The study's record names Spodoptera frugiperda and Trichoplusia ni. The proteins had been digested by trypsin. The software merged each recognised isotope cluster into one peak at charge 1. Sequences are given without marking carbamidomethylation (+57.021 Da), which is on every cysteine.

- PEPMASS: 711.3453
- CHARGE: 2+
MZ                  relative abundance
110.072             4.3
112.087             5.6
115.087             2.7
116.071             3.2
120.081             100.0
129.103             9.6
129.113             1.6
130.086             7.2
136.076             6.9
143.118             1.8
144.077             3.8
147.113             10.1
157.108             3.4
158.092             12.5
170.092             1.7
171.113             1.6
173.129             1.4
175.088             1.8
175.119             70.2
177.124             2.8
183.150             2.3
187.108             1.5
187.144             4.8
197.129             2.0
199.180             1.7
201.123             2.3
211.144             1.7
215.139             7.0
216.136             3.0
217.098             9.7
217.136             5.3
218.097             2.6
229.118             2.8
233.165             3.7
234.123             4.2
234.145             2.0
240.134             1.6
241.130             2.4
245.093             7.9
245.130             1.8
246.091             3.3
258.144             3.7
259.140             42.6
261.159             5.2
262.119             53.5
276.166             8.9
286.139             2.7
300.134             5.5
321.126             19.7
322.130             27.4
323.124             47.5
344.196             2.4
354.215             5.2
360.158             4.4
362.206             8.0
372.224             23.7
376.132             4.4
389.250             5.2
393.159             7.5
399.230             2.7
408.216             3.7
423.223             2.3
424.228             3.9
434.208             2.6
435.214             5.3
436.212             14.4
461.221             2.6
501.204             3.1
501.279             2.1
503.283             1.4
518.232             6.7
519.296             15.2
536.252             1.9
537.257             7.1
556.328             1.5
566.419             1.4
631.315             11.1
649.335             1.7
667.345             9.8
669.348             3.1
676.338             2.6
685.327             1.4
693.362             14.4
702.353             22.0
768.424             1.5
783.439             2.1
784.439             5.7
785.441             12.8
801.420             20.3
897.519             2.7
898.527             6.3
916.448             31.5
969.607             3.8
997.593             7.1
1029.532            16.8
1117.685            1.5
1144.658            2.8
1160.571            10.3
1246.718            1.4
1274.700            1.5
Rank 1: FNMLDVALNNDR
Posterior probability: 0.99
Mods: none
Molecular formula: C60H96N18O20S
Precursor mass error: -0.6 ppm
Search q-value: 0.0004
Peak labels: y1+ = 175.119 | y4+ = 518.232 | y5+ = 631.315 | y6+ = 702.353 | y7+ = 801.420 | y8+ = 916.448 | y9+ = 1029.532 | y10+ = 1160.571 | b2+ = 262.119 | b3+ = 393.159 | y1-H2O+ = 157.108 | y1-NH3+ = 158.092 | y4-NH3+ = 501.204 | y6-NH3+ = 685.327 | b2-NH3+ = 245.093 | b3-NH3+ = 376.132 | a2+ = 234.123 | int(VA-CO) = 143.118 | int(VA) = 171.113 | int(LD-CO) = 201.123 | int(ML-CO) = 217.136 | int(NM-CO) = 218.097 | int(LD) = 229.118 | int(ML) = 245.130 | int(NM) = 246.091 | int(DVA) = 286.139 | int(MLD) = 360.158 | immonium R-NH3 = 112.087 | immonium F = 120.081 | immonium R = 129.113